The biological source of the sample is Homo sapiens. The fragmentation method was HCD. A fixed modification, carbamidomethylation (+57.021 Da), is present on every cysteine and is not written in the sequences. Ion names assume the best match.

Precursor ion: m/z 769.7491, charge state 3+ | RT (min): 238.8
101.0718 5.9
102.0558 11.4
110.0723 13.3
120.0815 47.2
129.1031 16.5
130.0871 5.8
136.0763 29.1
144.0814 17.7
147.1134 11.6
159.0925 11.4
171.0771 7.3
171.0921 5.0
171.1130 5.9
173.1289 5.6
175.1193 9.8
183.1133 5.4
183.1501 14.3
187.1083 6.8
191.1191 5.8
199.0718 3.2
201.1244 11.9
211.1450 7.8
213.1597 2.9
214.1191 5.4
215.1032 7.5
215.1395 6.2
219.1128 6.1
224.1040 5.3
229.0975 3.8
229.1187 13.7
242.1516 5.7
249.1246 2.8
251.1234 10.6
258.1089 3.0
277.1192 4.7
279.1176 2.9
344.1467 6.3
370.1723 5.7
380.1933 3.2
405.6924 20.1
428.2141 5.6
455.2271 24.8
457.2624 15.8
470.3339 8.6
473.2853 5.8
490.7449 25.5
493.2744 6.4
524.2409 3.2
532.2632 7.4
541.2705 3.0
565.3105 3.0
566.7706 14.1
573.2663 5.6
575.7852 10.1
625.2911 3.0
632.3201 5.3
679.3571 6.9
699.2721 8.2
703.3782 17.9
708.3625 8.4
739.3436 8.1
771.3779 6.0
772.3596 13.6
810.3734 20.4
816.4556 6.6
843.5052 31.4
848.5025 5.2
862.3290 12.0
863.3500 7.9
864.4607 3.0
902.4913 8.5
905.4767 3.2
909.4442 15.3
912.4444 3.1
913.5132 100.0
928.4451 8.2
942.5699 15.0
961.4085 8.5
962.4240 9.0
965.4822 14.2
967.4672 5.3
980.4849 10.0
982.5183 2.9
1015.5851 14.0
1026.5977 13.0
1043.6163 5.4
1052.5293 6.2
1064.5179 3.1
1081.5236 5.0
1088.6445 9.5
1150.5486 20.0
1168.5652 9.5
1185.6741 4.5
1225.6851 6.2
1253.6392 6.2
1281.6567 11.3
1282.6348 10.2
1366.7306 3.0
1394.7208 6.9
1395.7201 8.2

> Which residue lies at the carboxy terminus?
Arginine (R).

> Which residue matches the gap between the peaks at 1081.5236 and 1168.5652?
That is a gap of 87.0416, so it matches serine (S) (residue mass 87.0320).

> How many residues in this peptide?
21 residues in total.

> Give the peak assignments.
[(101.0718, "Q immonium"), (102.0558, "E immonium"), (175.1193, "y1"), (199.0718, "a2"), (242.1516, "internal AVA"), (370.1723, "b6 2+"), (405.6924, "b7 2+"), (428.2141, "internal DIQA"), (455.2271, "b8 2+"), (457.2624, "y8 2+"), (473.2853, "y4"), (490.7449, "b9 2+"), (532.2632, "b10-H2O 2+"), (541.2705, "b10 2+"), (575.7852, "b11-H2O 2+"), (632.3201, "b12-H2O 2+"), (703.3782, "y6"), (739.3436, "b6"), (810.3734, "b7"), (816.4556, "y7"), (909.4442, "b8"), (913.5132, "y8"), (980.4849, "b9"), (1026.5977, "y9"), (1064.5179, "b10-NH3"), (1081.5236, "b10"), (1150.5486, "b11-H2O"), (1168.5652, "b11"), (1281.6567, "b12"), (1366.7306, "a13"), (1394.7208, "b13"), (1395.7201, "b13 isotope")]

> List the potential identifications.
  [-17.0265]-QDRDIQAVATSLLPLTEANLR [high]

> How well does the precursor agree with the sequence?
Calculated m/z 769.7483 implies an error of +1.1 ppm.

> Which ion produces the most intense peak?
Identity of m/z 913.5132: y8 - the last 8 residues (PLTEANLR), charge 1+.